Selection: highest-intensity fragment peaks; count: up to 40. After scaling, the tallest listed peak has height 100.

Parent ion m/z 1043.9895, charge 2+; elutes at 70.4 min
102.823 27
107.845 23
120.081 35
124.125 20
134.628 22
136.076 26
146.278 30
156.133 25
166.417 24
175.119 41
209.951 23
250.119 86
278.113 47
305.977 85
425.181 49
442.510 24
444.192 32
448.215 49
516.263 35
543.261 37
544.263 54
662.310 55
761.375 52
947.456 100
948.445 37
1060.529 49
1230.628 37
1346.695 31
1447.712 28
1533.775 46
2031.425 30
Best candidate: NYFESTDGLIWVVDSADR
Confidence: almost certain
Elemental formula: C93H135N23O32
Theoretical neutral mass: 2085.9643 Da
Cleavages seen: 7 of 17
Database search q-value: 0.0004
Protein match: ADP-ribosylation factor-like protein 2 (ARL2, P36404)
Protein positions: 79-96
Species: Homo sapiens
Residues whose order the peaks leave open: N1-Y2, E4-I10, V13-D14, S15-D17
Ion assignments: 175.119 = y_1+ +R | 448.215 = y_4+ +SAD | 662.310 = y_6+ +VD | 761.375 = y_7+ +V | 947.456 = y_8+ +W | 278.113 = b_2+ +NY | 425.181 = b_3+ +F | 250.119 = a_2+ | 120.081 = imm F | 136.076 = imm Y

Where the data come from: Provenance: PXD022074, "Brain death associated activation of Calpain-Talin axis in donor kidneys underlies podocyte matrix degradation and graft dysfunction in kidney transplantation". The material is from Homo sapiens. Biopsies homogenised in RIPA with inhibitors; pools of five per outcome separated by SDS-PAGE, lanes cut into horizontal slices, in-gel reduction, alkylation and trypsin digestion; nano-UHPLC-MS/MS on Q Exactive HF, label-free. Recorded for this sample: run type: fraction series; material: kidney cortex biopsy, pooled; fraction: gel slice 21. Protease for the digest: trypsin. Measured on Q Exactive HF.